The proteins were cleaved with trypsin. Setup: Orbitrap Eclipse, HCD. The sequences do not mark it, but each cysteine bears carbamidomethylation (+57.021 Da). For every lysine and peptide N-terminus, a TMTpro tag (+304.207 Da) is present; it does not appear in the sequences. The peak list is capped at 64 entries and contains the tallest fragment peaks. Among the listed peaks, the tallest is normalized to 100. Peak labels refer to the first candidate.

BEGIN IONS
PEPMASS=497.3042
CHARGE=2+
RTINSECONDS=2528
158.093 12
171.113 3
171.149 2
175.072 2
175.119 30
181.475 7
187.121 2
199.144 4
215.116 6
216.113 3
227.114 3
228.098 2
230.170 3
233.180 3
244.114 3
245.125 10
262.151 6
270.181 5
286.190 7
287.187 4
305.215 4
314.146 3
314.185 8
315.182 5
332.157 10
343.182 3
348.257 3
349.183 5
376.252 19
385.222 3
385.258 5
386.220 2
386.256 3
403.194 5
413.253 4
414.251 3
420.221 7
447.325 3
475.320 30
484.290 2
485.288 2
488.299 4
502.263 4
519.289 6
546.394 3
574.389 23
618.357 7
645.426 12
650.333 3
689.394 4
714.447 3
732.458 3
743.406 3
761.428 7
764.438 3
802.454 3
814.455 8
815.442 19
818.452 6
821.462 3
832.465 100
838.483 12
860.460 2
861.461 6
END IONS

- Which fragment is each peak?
  175.12 y1, 262.15 y2, 349.18 y3, 420.22 y4, 519.29 y5, 618.36 y6, 376.25 b1, 475.32 b2, 574.39 b3, 645.43 b4, 732.46 b5, 158.09 y1-NH3, 245.13 y2-NH3, 332.16 y3-NH3, 403.19 y4-NH3, 502.26 y5-NH3, 714.45 b5-H2O, 348.26 a1, 447.33 a2, 546.39 a3, 488.30 precursor-H2O²⁺, 171.11 int VA, 171.15 int VV-CO, 175.07 int SS, 199.14 int VV, 270.18 int VVA, 305.22 cleaved tag

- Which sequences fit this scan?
  AVVASSR
Estimated confidence: 99%

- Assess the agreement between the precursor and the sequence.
  Theoretical m/z = 497.3042, thus error = -0.1 ppm.

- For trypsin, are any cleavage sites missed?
  There are none.

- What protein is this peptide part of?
  Calcium/calmodulin-dependent protein kinase type IV (CAMK4, Q16566, Homo sapiens), residues 332 to 338; the same sequence is also encoded elsewhere (other genes: 1).